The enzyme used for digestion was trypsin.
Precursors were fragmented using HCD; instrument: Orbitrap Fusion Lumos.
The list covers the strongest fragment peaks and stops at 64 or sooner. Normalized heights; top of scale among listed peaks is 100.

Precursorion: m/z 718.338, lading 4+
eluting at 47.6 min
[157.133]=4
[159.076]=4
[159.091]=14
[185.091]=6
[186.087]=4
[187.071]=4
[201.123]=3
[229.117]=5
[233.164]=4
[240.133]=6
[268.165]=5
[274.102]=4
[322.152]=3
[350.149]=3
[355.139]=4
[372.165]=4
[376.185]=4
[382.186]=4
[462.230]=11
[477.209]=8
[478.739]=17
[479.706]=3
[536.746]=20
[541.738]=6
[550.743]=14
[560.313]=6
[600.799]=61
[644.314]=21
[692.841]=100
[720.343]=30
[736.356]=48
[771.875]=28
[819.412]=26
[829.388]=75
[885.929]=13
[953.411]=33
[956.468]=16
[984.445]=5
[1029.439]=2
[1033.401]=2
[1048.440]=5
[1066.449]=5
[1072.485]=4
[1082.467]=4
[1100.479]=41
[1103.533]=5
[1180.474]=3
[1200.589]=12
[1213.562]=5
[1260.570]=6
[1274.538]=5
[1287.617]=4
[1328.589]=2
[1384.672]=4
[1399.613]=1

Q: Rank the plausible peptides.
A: AASPHSLC[Carbamidomethyl]EFIDASPSPFHVC[Carbamidomethyl]ATAAAR
Match confidence: 0.99

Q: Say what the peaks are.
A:
560.313,y6
720.343,y7
819.412,y8
956.468,y9
478.739,y9++
1103.533,y10
1200.589,y11
600.799,y11++
1287.617,y12
644.314,y12++
1384.672,y13
692.841,y13++
462.230,y13+++
736.356,y14++
771.875,y15++
829.388,y16++
885.929,y17++
953.411,b9
477.209,b9++
1100.479,b10
550.743,b10++
1213.562,b11
1328.589,b12
1399.613,b13
1082.467,b10-H2O
541.738,b10-H2O++
1072.485,a10
159.076,internal-AS
185.091,internal-SP
187.071,internal-DA
201.123,internal-SL
229.117,internal-ID
274.102,internal-DAS
322.152,internal-SPH
376.185,internal-FID
382.186,internal-PFH

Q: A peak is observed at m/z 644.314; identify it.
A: The m/z 644.314 peak is y12++, meaning the last 12 residues (SPFHVCATAAAR), charge 2+.

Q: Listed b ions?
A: b9, b10, b11, b12 and b13.

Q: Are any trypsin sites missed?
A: No, none.